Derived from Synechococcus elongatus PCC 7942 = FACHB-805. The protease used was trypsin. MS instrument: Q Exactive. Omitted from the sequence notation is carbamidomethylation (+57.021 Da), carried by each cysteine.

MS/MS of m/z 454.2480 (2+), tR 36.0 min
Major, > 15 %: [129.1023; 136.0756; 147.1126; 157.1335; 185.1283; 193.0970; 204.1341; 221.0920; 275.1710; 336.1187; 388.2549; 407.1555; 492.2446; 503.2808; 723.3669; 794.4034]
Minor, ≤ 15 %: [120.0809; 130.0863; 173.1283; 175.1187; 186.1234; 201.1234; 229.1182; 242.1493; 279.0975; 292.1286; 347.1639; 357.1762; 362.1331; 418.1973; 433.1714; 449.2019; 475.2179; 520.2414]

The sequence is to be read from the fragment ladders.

Given a precursor m/z of 454.2480 and a charge of 2+, the neutral mass equals 906.481 Da.

We read the y series from the C-terminus, starting from water plus a proton (19.018):
y1 147.1126: +128.0948 = K
y2 204.1341: +57.0215 = G
y3 275.1710: +71.0369 = A
y4 388.2549: +113.0839 = L/I
y5 503.2808: +115.0259 = D
y7 723.3669: +220.0861 = a gap that may be G + Y (this step gives no order)
y8 794.4034: +71.0365 = A
Delta (MH+ - last y): 113.09 = L/I

The b series is read from the N-terminus and starts from a proton (1.007):
b2 185.1283: +184.1210 = a gap that may be A + L/I (this step gives no order)
b3 242.1493: +57.0210 = G
b5 520.2414: +278.0921 = a gap that may be D + Y, or F + M, or M + M(+15.99) (this step gives no order)

From b 242.1493, y 503.2808 and the neutral mass: 163.07 = Y

The matching sequence is IAGYDLAGK, which has a calculated mass of 906.481 Da. Caveat: nothing in these steps tells L from I.

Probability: 99%
Interpreted peaks: [(129.1023, "y_1-H2O"), (130.0863, "y_1-NH3"), (136.0756, "immonium Y"), (147.1126, "y_1"), (157.1335, "a_2"), (185.1283, "b_2"), (186.1234, "y_2-H2O"), (193.0970, "internal GY-CO"), (201.1234, "internal DL-CO"), (204.1341, "y_2"), (221.0920, "internal GY"), (229.1182, "internal DL"), (242.1493, "b_3"), (275.1710, "y_3"), (279.0975, "internal YD"), (292.1286, "internal AGY"), (336.1187, "internal GYD"), (357.1762, "internal DLAG"), (388.2549, "y_4"), (407.1555, "internal AGYD"), (449.2019, "internal GYDL"), (492.2446, "a_5"), (503.2808, "y_5"), (520.2414, "b_5"), (723.3669, "y_7"), (794.4034, "y_8")]